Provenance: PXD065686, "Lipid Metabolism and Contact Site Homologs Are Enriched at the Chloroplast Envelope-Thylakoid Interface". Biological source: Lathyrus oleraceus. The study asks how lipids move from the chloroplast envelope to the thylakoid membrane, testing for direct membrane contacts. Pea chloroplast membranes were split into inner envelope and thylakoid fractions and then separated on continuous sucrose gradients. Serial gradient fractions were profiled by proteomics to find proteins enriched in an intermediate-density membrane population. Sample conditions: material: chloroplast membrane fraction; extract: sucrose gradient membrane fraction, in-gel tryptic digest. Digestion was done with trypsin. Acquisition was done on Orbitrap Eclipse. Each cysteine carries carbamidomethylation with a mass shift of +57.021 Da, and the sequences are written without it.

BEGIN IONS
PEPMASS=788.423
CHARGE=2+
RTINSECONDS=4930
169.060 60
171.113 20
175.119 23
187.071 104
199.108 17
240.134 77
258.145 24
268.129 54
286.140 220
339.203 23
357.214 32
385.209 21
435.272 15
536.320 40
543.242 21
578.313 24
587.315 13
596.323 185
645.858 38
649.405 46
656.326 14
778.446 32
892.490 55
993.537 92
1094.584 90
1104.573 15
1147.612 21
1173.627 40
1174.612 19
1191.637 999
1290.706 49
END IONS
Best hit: EGVVPTTNEITFLR
Match confidence: 99%
Modified residues: none
Chemical formula: C70H114N18O23
Monoisotopic mass: 1574.8304 Da
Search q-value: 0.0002
Protein match: G domain-containing protein (KIW84_061688, A0A9D5A791)
Observed mass: 1574.831 Da
Order not shown by the fragments: E1-G2, F12-L13
What each peak is: 169.06 (b2-H2O), 171.11 (internal PT-CO), 175.12 (y1), 187.07 (b2), 199.11 (internal PT), 258.15 (a3), 268.13 (b3-H2O), 286.14 (b3), 357.21 (a4), 385.21 (b4), 435.27 (y3), 536.32 (y4), 543.24 (internal PTTNE), 587.32 (y10-H2O++), 596.32 (y10++), 645.86 (y11++), 649.41 (y5), 656.33 (internal PTTNEI), 778.45 (y6), 892.49 (y7), 993.54 (y8), 1094.58 (y9), 1173.63 (y10-H2O), 1174.61 (y10-NH3), 1191.64 (y10), 1290.71 (y11)